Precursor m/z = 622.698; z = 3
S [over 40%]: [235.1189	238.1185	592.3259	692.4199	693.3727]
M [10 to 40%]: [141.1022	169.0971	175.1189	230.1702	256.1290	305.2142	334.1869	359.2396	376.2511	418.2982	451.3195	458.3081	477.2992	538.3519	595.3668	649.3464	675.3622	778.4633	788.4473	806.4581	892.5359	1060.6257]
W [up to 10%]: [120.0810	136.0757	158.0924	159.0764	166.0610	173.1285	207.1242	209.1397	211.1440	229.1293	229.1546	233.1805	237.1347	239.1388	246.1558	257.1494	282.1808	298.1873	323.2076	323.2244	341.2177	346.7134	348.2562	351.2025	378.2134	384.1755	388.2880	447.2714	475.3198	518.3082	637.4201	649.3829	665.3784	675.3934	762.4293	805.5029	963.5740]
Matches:
  [TMTpro]-ATDTLPASIPHVIAR: 99%
Chemical formula: C77[13C]7H141N21[15N]2O24 | Monoisotopic mass: 1865.0695 Da | Matched intensity: 81% | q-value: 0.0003 | Species: Rattus norvegicus | Order taken from the database: none
Labelled peaks:
* 692.4199 = y6+
* 592.3259 = b3+
* 693.3727 = b4+
* 235.1189 = PH internal
* 238.1185 = PAS-H2O internal
* 169.0971 = PA internal
* 806.4581 = b5+
* 675.3622 = b4-H2O+
* 256.1290 = PAS internal
* 376.2511 = b1+
* 1060.6257 = y10+
* 175.1189 = y1+
* 458.3081 = y4+
* 141.1022 = PA-CO internal
* 892.5359 = y8+
* 305.2142 = tag ion
* 334.1869 = PHV internal
* 359.2396 = y3+
* 477.2992 = b2+
* 788.4473 = b5-H2O+
* 595.3668 = y5+
* 778.4633 = a5+
* 298.1873 = y5++
* 282.1808 = LPA internal
* 348.2562 = a1+
* 963.5740 = y9+
* 665.3784 = a4+
* 447.2714 = IPHV internal
* 675.3934 = y6-NH3+
* 246.1558 = y2+
* 207.1242 = PH-CO internal
* 346.7134 = y6++
* 237.1347 = HV internal
* 518.3082 = PHVIA internal
* 209.1397 = HV-CO internal
* 158.0924 = y1-NH3+
* 211.1440 = LP internal
* 229.1293 = y2-NH3+
* 159.0764 = AS internal
* 805.5029 = y7+

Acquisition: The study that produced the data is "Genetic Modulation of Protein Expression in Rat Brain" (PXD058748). Species: Rattus norvegicus. Conditions of this sample: material: whole brain. Enzymatic digestion was performed using trypsin. Fragmentation: HCD; instrument: Orbitrap Fusion.